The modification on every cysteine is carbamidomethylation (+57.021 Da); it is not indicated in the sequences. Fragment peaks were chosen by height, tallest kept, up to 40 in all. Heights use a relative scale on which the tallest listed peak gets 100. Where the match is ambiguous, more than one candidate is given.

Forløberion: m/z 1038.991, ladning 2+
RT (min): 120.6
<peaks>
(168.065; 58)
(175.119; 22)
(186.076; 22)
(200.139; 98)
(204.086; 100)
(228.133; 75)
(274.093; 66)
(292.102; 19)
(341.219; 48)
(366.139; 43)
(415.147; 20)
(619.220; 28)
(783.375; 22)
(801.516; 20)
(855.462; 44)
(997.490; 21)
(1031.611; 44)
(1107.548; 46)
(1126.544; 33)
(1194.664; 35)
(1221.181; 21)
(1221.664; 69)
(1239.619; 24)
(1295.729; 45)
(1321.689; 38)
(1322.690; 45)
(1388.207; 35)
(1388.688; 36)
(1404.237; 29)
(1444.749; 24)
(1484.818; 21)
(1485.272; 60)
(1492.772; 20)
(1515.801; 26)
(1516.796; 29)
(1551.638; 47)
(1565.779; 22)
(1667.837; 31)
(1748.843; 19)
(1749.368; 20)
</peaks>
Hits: {"(+42.01)-SESSEGYTYTETSVLLLR": "90%"}
Modified residues: acetylation on the N-terminus; Elemental formula: C90H141N21O35; Matched intensity: 18%; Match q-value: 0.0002; Measured neutral mass: 2075.967 Da; Stretches of unproven order: S1-E5, T10-E11, T12-L17
Annotated peaks:
* 175.119 = y1
* 801.516 = y7
* 1031.611 = y9
* 1194.664 = y10
* 1295.729 = y11
* 1515.801 = y13
* 619.220 = b6
* 415.147 = b4-H2O
* 1516.796 = y13 M+1

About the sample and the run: The sample was taken from Cricetulus griseus. Sample details: strain: CHO-K1 (monoclonal antibody producing); material: cells; medium: SFM-II; treatment: 37 °C (no shift). Proteolysis was carried out with trypsin. Acquisition details: instrument Orbitrap Eclipse, fragmentation HCD.